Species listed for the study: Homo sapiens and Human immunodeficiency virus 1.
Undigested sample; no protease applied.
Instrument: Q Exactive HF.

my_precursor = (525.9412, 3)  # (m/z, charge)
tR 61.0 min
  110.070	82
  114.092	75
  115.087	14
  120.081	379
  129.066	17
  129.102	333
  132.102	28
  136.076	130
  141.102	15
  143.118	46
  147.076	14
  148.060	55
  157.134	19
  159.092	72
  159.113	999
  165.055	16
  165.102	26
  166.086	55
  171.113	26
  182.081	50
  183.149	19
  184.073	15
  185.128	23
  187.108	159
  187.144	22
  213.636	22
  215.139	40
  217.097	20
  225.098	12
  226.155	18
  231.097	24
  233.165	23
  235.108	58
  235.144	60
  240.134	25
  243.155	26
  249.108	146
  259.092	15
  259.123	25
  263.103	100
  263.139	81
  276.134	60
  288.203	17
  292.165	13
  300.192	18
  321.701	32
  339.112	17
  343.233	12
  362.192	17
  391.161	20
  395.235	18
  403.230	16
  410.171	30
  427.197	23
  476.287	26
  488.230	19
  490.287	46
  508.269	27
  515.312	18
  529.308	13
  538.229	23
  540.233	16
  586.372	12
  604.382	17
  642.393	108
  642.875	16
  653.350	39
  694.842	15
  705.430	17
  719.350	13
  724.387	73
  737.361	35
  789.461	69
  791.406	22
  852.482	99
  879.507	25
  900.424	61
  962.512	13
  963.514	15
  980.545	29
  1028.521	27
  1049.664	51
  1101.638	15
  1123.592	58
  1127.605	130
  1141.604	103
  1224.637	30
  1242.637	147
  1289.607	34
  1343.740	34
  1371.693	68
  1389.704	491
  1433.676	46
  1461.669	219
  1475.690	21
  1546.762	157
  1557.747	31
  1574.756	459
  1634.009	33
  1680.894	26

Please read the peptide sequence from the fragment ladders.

Precursor m/z = 525.9412, charge = 3+, neutral mass = 1574.802 Da.

Series: y; read from: C-terminus; start: water plus a proton (19.018):
y1 148.060: +129.042 = E
y2 249.108: +101.048 = T
y3 362.192: +113.084 = L/I
y4 490.287: +128.095 = K
y5 653.350: +163.063 = Y
y6 724.387: +71.037 = A
y7 852.482: +128.095 = K
y8 980.545: +128.063 = Q
y9 1127.605: +147.060 = F
y10 1242.637: +115.032 = D
y11 1389.704: +147.067 = F
Last y ion to MH+: 186.11 = a gap that fits S + V (order open)

Combined: {186.11}FDFQKAYKLTE. These steps give only the mass of each gap. Each L may be isoleucine.

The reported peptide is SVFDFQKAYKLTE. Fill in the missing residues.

Gap 186.11 -> SV (186.100)
Whole peptide: calculated 1574.798 Da, measured 1574.802.

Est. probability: 0.99
Fragment assignments: 120.08 is immonium F; 136.08 is immonium Y; 148.06 is y1; 159.11 is a2; 187.11 is b2; 187.14 is LT-CO internal; 215.14 is LT internal; 231.10 is y2-H2O; 235.11 is AY internal; 249.11 is y2; 263.10 is FD internal; 276.13 is FQ internal; 292.17 is YK internal; 343.23 is KLT internal; 362.19 is y3; 391.16 is DFQ internal; 410.17 is FDF internal; 476.29 is AYKL internal; 490.29 is y4; 538.23 is FDFQ internal; 653.35 is y5; 724.39 is y6; 852.48 is y7; 963.51 is y8-NH3; 980.55 is y8; 1127.61 is y9; 1242.64 is y10; 1371.69 is y11-H2O; 1389.70 is y11